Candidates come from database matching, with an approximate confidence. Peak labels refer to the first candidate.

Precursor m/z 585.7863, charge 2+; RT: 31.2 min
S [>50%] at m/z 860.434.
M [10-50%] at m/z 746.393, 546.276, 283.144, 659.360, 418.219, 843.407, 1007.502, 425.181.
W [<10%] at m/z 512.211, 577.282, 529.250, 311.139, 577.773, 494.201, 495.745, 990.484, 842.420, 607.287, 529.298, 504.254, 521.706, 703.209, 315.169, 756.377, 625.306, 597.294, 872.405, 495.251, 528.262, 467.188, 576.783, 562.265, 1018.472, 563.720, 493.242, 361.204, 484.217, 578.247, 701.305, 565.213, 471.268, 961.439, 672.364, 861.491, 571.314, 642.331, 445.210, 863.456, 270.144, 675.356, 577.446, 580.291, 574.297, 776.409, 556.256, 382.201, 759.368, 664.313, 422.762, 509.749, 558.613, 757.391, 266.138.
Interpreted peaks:
- 418.219: y3 +GWR
- 546.276: y4 +Q
- 659.360: y5 +I
- 746.393: y6 +S
- 860.434: y7 +N
- 1007.502: y8 +F
- 504.254: y8(2+)
- 311.139: b2 +YF
- 425.181: b3 +N
- 512.211: b4 +S
- 529.250: y4-NH3
- 642.331: y5-NH3
- 842.420: y7-H2O
- 843.407: y7-NH3
- 990.484: y8-NH3
- 495.251: y8-H2O(2+)
- 495.745: y8-NH3(2+)
- 494.201: b4-H2O
- 607.287: b5-H2O
- 283.144: a2
- 484.217: a4
- 576.783: parent-H2O(2+)
Plausible peptides:
- YFNSIQGWR: 0.99
PTMs: none | Theoretical neutral mass: 1169.5618 Da | Precursor mass error: -3.2 ppm | Cleavages seen: 6 of 8 | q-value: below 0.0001 | Neutral mass: 1169.558 Da | Residues whose order the peaks leave open: G7-R9

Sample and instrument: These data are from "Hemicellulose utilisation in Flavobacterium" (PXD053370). Taxonomy: Flavobacterium sp. F52. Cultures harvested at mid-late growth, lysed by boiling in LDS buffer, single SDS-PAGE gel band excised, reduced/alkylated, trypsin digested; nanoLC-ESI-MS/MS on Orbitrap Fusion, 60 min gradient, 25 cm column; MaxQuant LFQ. Recorded for this sample: material: whole cells; medium: minimal A medium with glucose. For digestion, trypsin was used. Acquired on Orbitrap Fusion.